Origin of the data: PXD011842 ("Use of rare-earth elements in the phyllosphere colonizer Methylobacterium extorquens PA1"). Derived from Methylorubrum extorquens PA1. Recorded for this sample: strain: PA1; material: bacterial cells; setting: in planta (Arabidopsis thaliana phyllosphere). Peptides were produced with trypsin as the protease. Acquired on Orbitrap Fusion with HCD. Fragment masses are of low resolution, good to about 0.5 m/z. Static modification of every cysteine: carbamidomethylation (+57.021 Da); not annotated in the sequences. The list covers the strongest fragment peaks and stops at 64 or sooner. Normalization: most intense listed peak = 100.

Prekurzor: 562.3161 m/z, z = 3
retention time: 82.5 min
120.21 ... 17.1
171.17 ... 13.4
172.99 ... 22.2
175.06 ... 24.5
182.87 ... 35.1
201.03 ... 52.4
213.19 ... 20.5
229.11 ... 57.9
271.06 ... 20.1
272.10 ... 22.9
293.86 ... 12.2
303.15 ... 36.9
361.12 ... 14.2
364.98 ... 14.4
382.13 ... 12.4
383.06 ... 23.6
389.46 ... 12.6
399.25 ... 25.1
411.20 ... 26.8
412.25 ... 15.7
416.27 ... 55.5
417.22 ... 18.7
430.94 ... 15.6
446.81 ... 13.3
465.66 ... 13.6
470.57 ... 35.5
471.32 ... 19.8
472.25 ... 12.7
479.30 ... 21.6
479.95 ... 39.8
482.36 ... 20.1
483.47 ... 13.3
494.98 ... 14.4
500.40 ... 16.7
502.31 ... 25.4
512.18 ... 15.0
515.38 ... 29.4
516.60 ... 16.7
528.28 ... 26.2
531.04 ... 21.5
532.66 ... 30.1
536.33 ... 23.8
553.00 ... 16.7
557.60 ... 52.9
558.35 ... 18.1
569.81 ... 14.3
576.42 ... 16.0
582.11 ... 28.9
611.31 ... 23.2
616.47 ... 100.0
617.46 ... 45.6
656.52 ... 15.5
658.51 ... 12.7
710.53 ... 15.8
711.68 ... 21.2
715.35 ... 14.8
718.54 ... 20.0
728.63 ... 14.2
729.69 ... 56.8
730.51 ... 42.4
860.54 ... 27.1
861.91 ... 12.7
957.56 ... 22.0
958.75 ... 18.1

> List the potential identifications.
VETVAVEPMLTVLQR
Confidence in the match: 0.99
Runners-up: -

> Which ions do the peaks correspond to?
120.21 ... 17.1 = ?
171.17 ... 13.4 = ?
172.99 ... 22.2 = ?
175.06 ... 24.5 = y1
182.87 ... 35.1 = ?
201.03 ... 52.4 = a2
213.19 ... 20.5 = ?
229.11 ... 57.9 = b2
271.06 ... 20.1 = ?
272.10 ... 22.9 = ?
293.86 ... 12.2 = ?
303.15 ... 36.9 = y2
361.12 ... 14.2 = ?
364.98 ... 14.4 = b7++
382.13 ... 12.4 = ?
383.06 ... 23.6 = ?
389.46 ... 12.6 = ?
399.25 ... 25.1 = y3-NH3
411.20 ... 26.8 = b4-H2O
412.25 ... 15.7 = ?
416.27 ... 55.5 = y3
417.22 ... 18.7 = y3 isotope
430.94 ... 15.6 = y7++
446.81 ... 13.3 = ?
465.66 ... 13.6 = ?
470.57 ... 35.5 = ?
471.32 ... 19.8 = ?
472.25 ... 12.7 = ?
479.30 ... 21.6 = ?
479.95 ... 39.8 = ?
482.36 ... 20.1 = ?
483.47 ... 13.3 = ?
494.98 ... 14.4 = ?
500.40 ... 16.7 = b5
502.31 ... 25.4 = ?
512.18 ... 15.0 = ?
515.38 ... 29.4 = y4
516.60 ... 16.7 = ?
528.28 ... 26.2 = ?
531.04 ... 21.5 = ?
532.66 ... 30.1 = ?
536.33 ... 23.8 = ?
553.00 ... 16.7 = ?
557.60 ... 52.9 = ?
558.35 ... 18.1 = ?
569.81 ... 14.3 = ?
576.42 ... 16.0 = ?
582.11 ... 28.9 = ?
611.31 ... 23.2 = ?
616.47 ... 100.0 = y5
617.46 ... 45.6 = y5 isotope
656.52 ... 15.5 = ?
658.51 ... 12.7 = ?
710.53 ... 15.8 = ?
711.68 ... 21.2 = ?
715.35 ... 14.8 = ?
718.54 ... 20.0 = ?
728.63 ... 14.2 = ?
729.69 ... 56.8 = ?
730.51 ... 42.4 = ?
860.54 ... 27.1 = y7
861.91 ... 12.7 = ?
957.56 ... 22.0 = y8
958.75 ... 18.1 = ?